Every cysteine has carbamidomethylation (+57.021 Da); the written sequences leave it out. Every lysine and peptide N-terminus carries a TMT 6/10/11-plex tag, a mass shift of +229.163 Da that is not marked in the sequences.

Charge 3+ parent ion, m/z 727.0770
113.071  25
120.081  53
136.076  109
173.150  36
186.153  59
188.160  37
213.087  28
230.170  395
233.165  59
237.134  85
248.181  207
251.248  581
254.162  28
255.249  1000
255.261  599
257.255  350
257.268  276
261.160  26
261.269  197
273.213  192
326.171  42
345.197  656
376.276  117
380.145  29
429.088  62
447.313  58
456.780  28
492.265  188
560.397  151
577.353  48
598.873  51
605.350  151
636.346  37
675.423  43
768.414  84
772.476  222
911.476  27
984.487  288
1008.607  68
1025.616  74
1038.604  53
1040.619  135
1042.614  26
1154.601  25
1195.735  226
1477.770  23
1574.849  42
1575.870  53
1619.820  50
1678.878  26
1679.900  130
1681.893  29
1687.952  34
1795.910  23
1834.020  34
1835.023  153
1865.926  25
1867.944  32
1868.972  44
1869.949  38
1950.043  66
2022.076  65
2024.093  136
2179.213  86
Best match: N[Deamidated]FIYTDVAPRPDLAK
Certainty: almost certain
PTMs: deamidation on N1
Theoretical neutral mass: 2178.2091 Da
Explained intensity: 39%
Bonds covered: 11 of 14
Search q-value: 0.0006
Protein match: Glyoxylate reductase/hydroxypyruvate reductase (A0A3Q2GP95)
Protein positions: 209-223
Organism: Cyprinodon variegatus
Measured neutral mass: 2178.209 Da
Stretches of unproven order: T5-D6, V7-A8, P9-R10
Fragment matches:
120.08  F immonium
136.08  Y immonium
230.17  tag ion
326.17  int. PDL
345.20  b1
376.28  y1
380.15  int. YTD
447.31  y2
492.27  b2
560.40  y3
577.35  a3
605.35  b3
675.42  y4
768.41  b4
772.48  y5
984.49  b6
1008.61  y7-NH3
1154.60  b8
1195.74  y9
1619.82  b12
1687.95  y13
1835.02  y14
2179.21  prec

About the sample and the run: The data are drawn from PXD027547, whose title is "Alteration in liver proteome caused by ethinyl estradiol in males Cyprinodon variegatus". The sample originates from Cyprinodon variegatus. Experimental condition: run type: fraction series; material: liver; sex: male; TMT mix: 5 ethinyl estradiol 100 ng/L pools and 5 solvent control (DMSO) pools; time: 7 days exposure. Protease: trypsin. What were the spectra measured on? LTQ Orbitrap Elite.